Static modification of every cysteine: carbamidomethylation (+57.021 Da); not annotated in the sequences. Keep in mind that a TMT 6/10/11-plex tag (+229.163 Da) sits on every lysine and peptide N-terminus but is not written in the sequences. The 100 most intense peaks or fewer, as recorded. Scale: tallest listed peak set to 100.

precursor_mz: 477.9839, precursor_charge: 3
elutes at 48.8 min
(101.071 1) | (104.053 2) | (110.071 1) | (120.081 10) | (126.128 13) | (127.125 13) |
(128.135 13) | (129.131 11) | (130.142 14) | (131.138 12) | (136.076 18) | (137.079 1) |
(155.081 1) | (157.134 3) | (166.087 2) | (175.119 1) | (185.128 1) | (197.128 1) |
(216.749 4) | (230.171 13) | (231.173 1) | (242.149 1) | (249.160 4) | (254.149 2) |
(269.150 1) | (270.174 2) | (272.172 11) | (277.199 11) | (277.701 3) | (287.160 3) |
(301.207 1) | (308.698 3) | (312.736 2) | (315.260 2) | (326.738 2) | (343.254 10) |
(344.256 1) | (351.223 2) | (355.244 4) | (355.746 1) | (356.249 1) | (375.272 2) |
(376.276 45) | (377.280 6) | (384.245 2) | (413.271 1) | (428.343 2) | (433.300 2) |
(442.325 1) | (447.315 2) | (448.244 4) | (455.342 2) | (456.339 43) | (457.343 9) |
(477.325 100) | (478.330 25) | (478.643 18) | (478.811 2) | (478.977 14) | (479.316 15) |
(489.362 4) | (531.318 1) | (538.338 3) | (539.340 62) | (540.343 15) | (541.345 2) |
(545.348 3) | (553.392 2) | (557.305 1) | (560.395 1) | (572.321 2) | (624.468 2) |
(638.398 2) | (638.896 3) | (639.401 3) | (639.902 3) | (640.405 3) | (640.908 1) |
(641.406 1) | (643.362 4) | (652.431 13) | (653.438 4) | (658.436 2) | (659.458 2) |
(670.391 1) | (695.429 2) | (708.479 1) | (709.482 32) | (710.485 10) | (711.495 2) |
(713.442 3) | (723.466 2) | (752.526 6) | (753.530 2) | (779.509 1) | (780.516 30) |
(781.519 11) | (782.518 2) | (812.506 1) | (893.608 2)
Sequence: LLPVGALYK
Probability: 99%
PTMs: only the fixed ones
Elemental formula: C64[13C]8H120N12[15N]2O15
Precursor error: +2.2 ppm
Backbone bonds with an ion: 7 of 8
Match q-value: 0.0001
Protein: 6-pyruvoyl tetrahydrobiopterin synthase (Pts, P27213)
Location: 120-128
Protein's organism: Rattus norvegicus
Neutral mass: 1430.930 Da
Order taken from the database: V4-G5
Peaks accounted for:
y1 376.276
y2 539.340
y2 2+ 270.174
y4 723.466
y8 2+ 545.348
b1 343.254
b2 456.339
b3 553.392
b5 709.482
b6 780.516
b7 893.608
a1 315.260
a2 428.343
a6 752.526
internal AL-CO 157.134
internal AL 185.128
internal PV 197.128
internal GAL 242.149
internal PVG 254.149
Imm-Y 136.076
whole tag 230.171
reporter 126.128
reporter 127.125
reporter 128.135
reporter 129.131
reporter 130.142
reporter 131.138
Imm-Y isotope 137.079
whole tag isotope 231.173
b1 isotope 344.256
y1 isotope 377.280
b2 isotope 457.343
y2 isotope 540.343
y2 2nd isotope 541.345
b5 isotope 710.485
b5 2nd isotope 711.495
a6 isotope 753.530
b6 isotope 781.519
b6 2nd isotope 782.518

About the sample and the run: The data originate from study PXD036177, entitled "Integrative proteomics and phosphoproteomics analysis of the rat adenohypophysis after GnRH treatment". The sample analysed here came from Rattus norvegicus. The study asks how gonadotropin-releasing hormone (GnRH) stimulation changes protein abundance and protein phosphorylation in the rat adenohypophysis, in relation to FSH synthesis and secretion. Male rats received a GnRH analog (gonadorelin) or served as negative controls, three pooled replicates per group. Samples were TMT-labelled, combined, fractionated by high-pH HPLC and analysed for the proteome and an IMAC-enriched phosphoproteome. Sample details: material: adenohypophysis; multiplexed conditions: negative control and GnRH (gonadorelin) treated. The peptides come from proteins digested with trypsin. Mass spectrometer: Q Exactive HF. Fragmentation method: HCD.